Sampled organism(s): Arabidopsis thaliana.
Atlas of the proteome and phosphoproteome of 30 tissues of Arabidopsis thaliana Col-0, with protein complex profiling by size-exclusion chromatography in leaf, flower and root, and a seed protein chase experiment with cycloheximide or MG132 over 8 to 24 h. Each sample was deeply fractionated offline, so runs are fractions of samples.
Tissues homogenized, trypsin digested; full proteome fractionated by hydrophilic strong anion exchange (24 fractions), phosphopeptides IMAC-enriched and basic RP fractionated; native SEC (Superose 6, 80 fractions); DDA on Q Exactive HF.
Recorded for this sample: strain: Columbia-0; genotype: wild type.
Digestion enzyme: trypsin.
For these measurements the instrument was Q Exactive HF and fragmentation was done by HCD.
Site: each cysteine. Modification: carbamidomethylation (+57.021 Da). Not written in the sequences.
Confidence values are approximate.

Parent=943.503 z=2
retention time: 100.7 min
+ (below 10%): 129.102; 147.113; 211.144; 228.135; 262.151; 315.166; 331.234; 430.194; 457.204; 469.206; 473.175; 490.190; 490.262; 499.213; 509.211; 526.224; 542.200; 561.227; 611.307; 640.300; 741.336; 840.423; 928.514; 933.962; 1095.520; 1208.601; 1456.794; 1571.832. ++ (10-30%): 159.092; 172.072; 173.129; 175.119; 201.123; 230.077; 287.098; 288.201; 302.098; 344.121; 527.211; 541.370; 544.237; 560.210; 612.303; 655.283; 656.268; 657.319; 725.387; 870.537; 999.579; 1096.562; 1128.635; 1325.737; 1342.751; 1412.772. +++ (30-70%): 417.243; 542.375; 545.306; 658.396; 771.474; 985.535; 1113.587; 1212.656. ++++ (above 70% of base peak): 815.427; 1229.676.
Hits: {"SINDNITEEVLLQEIR": "90%"}
Modified residues: none; Molecular formula: C80H136N22O30; Calculated mass: 1884.9793 Da; Explained intensity: 53%; Order not shown by the fragments: S1-I2
Fragment ions: 175.12 is y1 +R, 288.20 is y2 +I, 417.24 is y3 +E, 545.31 is y4 +Q, 658.40 is y5 +L, 771.47 is y6 +L, 870.54 is y7 +V, 999.58 is y8 +E, 1128.64 is y9 +E, 1229.68 is y10 +T, 1342.75 is y11 +I, 1456.79 is y12 +N, 1571.83 is y13 +D, 201.12 is b2 +SI, 315.17 is b3 +N, 430.19 is b4 +D, 544.24 is b5 +N, 657.32 is b6 +I, 1212.66 is y10-NH3, 1325.74 is y11-NH3, 526.22 is b5-H2O, 527.21 is b5-NH3, 640.30 is b6-NH3, 741.34 is b7-NH3, 173.13 is a2, 228.14 is int. IN, 230.08 is int. ND, 344.12 is int. NDN, 457.20 is int. INDN
Probable co-eluting peptide: NGDWSIVQGLPIDEVSR [z=2] - 172.07 is b2, 262.15 is y2, 287.10 is b3, 473.18 is b4, 490.26 is y4, 560.21 is b5, 815.43 is y7, 928.51 is y8, 985.54 is y9, 1113.59 is y10, 1412.77 is y13